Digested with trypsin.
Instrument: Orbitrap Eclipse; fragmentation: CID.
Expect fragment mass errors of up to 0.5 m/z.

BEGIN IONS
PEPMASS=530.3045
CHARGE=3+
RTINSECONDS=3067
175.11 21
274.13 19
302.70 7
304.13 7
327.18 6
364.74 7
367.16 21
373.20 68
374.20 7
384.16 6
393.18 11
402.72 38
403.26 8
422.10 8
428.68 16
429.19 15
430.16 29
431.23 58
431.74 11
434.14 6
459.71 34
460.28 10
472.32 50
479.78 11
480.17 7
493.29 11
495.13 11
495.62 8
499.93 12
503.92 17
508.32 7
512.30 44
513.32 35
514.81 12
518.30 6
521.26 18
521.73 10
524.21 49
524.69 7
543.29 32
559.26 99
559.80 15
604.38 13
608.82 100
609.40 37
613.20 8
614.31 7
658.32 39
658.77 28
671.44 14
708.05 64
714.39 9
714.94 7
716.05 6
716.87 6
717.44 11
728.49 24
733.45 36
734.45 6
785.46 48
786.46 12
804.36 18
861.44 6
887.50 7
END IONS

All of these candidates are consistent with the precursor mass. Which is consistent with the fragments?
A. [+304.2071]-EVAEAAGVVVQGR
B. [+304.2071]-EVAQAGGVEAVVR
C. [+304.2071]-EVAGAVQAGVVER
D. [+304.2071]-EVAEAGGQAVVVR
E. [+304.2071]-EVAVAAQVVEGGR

[+304.2071]-EVAEAGGQAVVVR, labeled D.

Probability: 0.99
Peak identities: [(608.82, "b10^2"), (559.26, "b9^2"), (373.20, "y3"), (708.05, "b12^2"), (431.23, "b6^2"), (472.32, "y4"), (785.46, "y8"), (658.32, "b11^2"), (733.45, "b4"), (459.71, "b7^2"), (543.29, "y5"), (728.49, "y7"), (175.11, "y1"), (274.13, "y2"), (804.36, "b5"), (428.68, "y9^2"), (671.44, "y6"), (604.38, "b3"), (514.81, "b8-H2O^2"), (493.29, "y10^2"), (393.18, "y8^2"), (364.74, "y7^2"), (374.20, "y3 isotope"), (861.44, "b6"), (434.14, "b1"), (734.45, "b4 isotope")]